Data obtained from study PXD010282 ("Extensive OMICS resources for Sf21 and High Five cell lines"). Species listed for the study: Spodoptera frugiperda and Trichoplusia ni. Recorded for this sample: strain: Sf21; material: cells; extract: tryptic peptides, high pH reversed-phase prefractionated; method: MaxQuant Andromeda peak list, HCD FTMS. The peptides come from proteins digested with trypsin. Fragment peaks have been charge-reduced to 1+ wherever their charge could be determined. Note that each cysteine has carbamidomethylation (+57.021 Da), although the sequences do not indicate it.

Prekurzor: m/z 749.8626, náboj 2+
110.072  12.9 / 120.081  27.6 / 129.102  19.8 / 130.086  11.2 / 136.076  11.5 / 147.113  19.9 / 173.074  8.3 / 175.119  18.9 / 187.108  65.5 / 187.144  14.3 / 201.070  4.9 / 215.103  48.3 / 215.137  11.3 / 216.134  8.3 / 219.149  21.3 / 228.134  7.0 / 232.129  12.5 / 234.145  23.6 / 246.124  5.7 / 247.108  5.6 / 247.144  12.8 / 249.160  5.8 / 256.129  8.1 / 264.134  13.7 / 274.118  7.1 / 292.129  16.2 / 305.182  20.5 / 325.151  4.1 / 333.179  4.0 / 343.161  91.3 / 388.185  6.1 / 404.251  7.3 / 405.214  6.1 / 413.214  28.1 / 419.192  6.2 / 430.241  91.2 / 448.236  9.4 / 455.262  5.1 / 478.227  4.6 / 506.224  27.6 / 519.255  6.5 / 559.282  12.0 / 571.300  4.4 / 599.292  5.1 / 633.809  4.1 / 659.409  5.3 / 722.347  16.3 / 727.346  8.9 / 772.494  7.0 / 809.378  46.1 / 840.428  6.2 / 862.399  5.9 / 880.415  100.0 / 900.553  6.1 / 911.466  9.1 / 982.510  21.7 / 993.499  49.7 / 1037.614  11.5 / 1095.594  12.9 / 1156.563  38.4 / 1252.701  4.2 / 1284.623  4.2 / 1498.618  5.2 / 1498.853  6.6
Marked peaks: y1 at 175.119 | y4 at 430.241 | y5 at 559.282 | y6 at 722.347 | y7 at 809.378 | y8 at 880.415 | y9 at 993.499 | y10 at 1156.563 | y11 at 1284.623 | b2 at 215.103 | b3 at 343.161 | b4 at 506.224 | y4-17 at 413.214 | y8-18 at 862.399 | y11-18^2 at 633.809 | b3-18 at 325.151 | a2 at 187.108 | a4 at 478.227 | int(VQ) at 228.134 | int(PGT) at 256.129 | int(QY-28) at 264.134 | int(QY) at 292.129 | int(QYI) at 405.214 | immonium Y at 136.076
Proposed sequence: DVQYIASYEPGTR (almost certain)
Calculated monoisotopic mass: 1497.7100 Da; Explained intensity: 64%; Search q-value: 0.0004; Precursor neutral mass: 1497.711 Da